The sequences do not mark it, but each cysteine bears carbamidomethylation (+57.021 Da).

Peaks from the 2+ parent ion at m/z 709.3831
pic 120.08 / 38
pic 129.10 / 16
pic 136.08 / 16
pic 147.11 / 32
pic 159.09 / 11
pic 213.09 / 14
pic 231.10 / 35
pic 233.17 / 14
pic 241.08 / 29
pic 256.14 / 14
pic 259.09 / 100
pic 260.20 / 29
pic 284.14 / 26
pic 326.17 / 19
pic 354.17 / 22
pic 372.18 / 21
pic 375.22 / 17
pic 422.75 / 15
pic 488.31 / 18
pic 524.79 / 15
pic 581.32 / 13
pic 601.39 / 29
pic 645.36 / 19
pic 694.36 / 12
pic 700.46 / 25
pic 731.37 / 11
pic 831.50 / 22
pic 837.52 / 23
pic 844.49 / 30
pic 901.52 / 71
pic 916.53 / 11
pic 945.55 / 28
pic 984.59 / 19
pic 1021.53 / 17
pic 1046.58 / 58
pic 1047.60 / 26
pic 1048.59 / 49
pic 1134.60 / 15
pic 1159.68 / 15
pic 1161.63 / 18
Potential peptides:
* EEITNMVILDIK | 99%
Mods: none
Precursor mass error: -1.2 ppm
Bonds covered: 10 of 11
Peak labels: y1-H2O+ 129.10; y1+ 147.11; a2+ 231.10; b2-H2O+ 241.08; b2+ 259.09; y2+ 260.20; b3-H2O+ 354.17; b3+ 372.18; y3+ 375.22; y4+ 488.31; y5+ 601.39; y6+ 700.46; y7+ 831.50; y8+ 945.55; y10+ 1159.68

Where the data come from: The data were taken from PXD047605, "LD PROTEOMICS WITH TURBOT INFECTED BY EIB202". Species of origin: Scophthalmus maximus. Recorded for this sample: material: liver lipid droplets; time: 48 hours post-injection; treatment: PBS injection (control). The protein sample was treated with trypsin for digestion. Instrument = Q Exactive HF; fragmentation = HCD.